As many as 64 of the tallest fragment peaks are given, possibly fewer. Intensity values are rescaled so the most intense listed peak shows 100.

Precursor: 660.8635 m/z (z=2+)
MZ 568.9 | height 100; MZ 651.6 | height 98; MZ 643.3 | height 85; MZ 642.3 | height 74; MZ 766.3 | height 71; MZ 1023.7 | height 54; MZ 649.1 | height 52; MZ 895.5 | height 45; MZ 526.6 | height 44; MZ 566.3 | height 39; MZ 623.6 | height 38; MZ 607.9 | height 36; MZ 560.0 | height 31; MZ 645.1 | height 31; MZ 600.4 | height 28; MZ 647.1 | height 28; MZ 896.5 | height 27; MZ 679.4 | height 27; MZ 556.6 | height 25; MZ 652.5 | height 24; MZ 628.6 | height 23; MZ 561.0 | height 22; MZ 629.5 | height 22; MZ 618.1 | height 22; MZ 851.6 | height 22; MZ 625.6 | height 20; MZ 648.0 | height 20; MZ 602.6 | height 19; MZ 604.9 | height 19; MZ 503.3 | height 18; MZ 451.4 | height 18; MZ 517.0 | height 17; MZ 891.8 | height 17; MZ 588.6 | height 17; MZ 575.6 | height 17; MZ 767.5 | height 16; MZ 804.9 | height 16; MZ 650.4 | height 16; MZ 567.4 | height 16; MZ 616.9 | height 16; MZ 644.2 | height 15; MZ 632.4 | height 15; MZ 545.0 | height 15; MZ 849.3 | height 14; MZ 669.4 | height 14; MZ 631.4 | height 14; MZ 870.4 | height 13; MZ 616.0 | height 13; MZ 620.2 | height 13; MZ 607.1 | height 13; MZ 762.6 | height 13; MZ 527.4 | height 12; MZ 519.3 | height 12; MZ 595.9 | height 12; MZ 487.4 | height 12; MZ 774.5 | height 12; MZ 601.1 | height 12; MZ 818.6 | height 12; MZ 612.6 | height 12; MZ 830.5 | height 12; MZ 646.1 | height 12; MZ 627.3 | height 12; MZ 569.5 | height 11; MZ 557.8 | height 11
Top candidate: AIIQESIDYIR
Match probability: 99%
Mods: none
Chemical formula: C59H97N15O19
Monoisotopic mass: 1319.7085 Da
Intensity explained: 38%
Bond coverage: 8 of 10
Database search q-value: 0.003
Ions assigned:
- y3, 451.4
- y4, 566.3
- y4 iso1, 567.4
- y9++, 568.9
- y10++, 625.6
- b6, 642.3
- precursor-H2O++, 651.6
- y5, 679.4
- y6, 766.3
- y6 iso1, 767.5
- b8, 870.4
- y7, 895.5
- y7 iso1, 896.5
- y8, 1023.7

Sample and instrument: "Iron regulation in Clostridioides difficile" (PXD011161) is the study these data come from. The sample was sourced from Clostridioides difficile 050-P50-2011. The sample: material: cells (cytoplasmic proteome); genotype: wild type; treatment: low iron; dose: 0.2 µM iron; time: exponential growth phase; medium: Clostridium difficile minimal medium (CDMM). Digest: trypsin. Fragmentation by CID; spectra measured on LTQ Orbitrap Elite. Low-resolution MS/MS; allow 0.5 m/z on fragment masses.